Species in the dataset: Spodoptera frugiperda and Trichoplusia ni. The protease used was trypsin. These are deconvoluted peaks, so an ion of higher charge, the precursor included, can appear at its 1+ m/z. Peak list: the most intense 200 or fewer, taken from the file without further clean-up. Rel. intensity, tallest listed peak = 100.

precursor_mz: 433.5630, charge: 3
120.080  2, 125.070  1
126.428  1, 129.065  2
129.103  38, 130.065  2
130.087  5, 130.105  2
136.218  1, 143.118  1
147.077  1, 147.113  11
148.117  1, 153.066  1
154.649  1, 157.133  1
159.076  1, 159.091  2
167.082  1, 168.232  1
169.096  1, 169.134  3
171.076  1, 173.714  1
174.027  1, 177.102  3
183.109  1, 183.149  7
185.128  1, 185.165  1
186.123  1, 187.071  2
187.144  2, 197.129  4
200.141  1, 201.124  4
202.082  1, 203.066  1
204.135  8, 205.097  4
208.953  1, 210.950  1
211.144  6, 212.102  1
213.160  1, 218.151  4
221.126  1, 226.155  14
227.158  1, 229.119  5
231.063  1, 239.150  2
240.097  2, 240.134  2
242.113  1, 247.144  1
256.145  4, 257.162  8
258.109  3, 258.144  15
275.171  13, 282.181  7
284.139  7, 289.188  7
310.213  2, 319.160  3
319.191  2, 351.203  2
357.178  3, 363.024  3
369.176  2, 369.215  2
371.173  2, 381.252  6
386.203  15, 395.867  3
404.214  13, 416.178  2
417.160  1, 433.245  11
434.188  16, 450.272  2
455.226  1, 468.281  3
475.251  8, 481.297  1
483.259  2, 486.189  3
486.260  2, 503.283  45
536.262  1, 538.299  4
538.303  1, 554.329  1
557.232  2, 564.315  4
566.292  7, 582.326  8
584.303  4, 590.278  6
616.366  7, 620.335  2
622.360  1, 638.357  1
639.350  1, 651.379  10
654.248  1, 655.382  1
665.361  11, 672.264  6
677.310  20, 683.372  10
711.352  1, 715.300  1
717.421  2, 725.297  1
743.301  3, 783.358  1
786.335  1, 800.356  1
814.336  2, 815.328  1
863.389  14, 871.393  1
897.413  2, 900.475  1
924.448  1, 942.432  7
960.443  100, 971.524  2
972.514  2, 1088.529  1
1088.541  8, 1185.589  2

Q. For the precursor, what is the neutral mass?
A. Evaluating 3 × (m/z − 1.00728) gives 1297.667 Da.

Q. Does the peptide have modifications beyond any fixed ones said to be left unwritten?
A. No modification to report.

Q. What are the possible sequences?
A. LPKPWSDADAAK 99%

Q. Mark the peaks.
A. 960.443: y9; 129.103: y1-H2O; 677.310: y7; 386.203: y4-H2O; 863.389: y8; 226.155: int(PK); 404.214: y4; 147.113: y1; 1088.541: y10; 475.251: y5; 942.432: y9-H2O; 183.149: a2; 289.188: y3; 284.139: int(PW); 672.264: int(PWSDAD); 211.144: b2; 590.278: y6; 130.087: y1-NH3; 256.145: int(PW-CO); 218.151: y2; 201.124: y2-NH3; 395.867: y11³⁺; 258.109: int(ADA); 1185.589: y11; 130.105: y1-H2O isotope; 187.071: int(DA); 159.091: imm. W; 557.232: int(PWSDA); 371.173: int(PWS); 159.076: int(DA-CO); 227.158: int(PK) isotope; 536.262: y10-NH3²⁺; 203.066: int(SD); 200.141: y2-H2O; 148.117: y1 isotope